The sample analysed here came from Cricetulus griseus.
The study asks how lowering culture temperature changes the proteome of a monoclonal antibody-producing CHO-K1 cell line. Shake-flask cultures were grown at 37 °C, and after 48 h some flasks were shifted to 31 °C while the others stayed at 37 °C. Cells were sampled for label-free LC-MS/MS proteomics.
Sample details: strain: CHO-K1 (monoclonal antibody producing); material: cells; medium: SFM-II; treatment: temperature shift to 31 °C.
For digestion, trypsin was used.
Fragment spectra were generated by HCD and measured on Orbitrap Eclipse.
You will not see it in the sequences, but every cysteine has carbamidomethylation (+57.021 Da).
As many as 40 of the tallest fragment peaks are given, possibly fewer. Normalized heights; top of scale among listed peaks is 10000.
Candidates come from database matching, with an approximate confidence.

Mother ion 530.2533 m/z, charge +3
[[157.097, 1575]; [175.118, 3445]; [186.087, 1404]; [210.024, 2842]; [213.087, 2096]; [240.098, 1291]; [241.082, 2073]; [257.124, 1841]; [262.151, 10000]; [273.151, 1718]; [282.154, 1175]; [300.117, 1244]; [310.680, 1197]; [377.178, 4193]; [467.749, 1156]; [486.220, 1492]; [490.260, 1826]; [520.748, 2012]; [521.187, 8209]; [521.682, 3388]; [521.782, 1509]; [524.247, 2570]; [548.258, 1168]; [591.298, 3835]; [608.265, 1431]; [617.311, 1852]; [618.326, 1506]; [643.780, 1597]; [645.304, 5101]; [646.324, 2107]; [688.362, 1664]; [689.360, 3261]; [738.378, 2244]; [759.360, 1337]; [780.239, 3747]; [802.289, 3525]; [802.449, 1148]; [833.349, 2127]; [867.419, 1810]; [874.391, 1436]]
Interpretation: EARPHMESYNAGVK (90%)
Modified residues: none
Formula: C67H105N21O22S
Precursor error: -5.2 ppm
Share of listed intensity explained: 14%
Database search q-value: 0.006
Peak identities:
mz,ion
591.298,b5
524.247,prec-H2O 3+
738.378,y7
867.419,y8
643.780,b11 2+
608.265,b10 2+